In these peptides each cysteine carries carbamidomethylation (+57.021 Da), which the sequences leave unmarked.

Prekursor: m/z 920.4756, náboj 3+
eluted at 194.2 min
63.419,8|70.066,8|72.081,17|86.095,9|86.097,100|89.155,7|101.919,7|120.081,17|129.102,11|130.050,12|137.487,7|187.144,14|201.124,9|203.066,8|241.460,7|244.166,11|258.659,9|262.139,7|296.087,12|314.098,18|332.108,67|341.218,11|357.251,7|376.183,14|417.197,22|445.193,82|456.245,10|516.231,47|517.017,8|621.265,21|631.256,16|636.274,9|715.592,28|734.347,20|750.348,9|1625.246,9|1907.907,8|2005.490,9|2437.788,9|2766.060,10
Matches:
1. (+42.01)-SSDLADVGLIGLAVM(+15.99)GQNLILNMNDK (fairly high)
PTMs: acetylation on the N-terminus and oxidation on M15
Bond coverage: 9 of 25
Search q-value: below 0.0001
Fragment assignments: 262.14: y2 | 376.18: y3 | 621.27: y5 | 734.35: y6 | 130.05: b1 | 332.11: b3 | 445.19: b4 | 516.23: b5 | 631.26: b6 | 129.10: y1-H2O | 314.10: b3-H2O | 417.20: a4 | 203.07: int(SD) | 341.22: int(NLI) | 72.08: immonium V | 86.10: immonium L/I

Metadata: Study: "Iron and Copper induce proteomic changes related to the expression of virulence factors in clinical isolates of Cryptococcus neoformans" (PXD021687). The specimen is from Cryptococcus neoformans VNI. Conditions of this sample: strain: clinical isolate 2807 (VNI); material: cytoplasmic protein extract of yeast cells; medium: minimal medium. Peptides were generated by digestion with trypsin. The instrument was Q Exactive HF.